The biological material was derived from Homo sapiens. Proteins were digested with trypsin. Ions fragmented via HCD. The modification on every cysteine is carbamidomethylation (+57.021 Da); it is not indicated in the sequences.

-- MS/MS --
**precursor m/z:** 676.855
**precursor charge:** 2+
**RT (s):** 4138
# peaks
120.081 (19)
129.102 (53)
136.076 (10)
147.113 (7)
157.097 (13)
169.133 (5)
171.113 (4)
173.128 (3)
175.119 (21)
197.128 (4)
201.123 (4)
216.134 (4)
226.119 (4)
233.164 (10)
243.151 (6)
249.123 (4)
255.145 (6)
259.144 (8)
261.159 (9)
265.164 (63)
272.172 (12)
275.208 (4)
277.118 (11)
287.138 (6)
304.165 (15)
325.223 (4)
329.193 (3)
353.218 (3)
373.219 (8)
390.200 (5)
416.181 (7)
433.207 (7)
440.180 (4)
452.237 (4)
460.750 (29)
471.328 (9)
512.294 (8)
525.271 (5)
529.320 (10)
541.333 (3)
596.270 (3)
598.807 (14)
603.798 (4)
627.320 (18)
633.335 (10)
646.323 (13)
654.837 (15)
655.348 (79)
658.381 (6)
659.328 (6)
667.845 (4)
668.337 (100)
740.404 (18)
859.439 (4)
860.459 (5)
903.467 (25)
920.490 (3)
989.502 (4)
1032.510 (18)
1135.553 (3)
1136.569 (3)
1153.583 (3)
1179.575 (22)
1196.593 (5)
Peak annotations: y1 +R (175.119), y2 +P (272.172), y3 +T (373.219), y4 +R (529.320), y7 +YLD (920.490), y7(2+) (460.750), y8(2+) +E (525.271), y9 +F (1196.593), y9(2+) (598.807), b1 +[Carbamyl]-I (157.097), b2 +F (304.165), b3 +E (433.207), b4 +Y (596.270), y2-NH3 (255.145), y4-NH3 (512.294), y5-NH3 (627.320), y6-NH3 (740.404), y7-NH3 (903.467), y7-NH3(2+) (452.237), y8-NH3 (1032.510), y9-NH3 (1179.575), a1 (129.102), parent-H2O(2+) (667.845), parent-NH3(2+) (668.337), int FE-CO (249.123), int FE (277.118), int FEY (440.180), Imm-F (120.081), Imm-Y (136.076)
Peptide matches:
  [Carbamyl]-IFEYLDRTPR (almost certain)
Monoisotopic mass: 1351.6884 Da
Intensity explained: 59%
Protein match: Antigen peptide transporter 1 (TAP1, Q03518)
Species: Homo sapiens
Precursor neutral mass: 1351.695 Da
Residues whose order the peaks leave open: L5-D6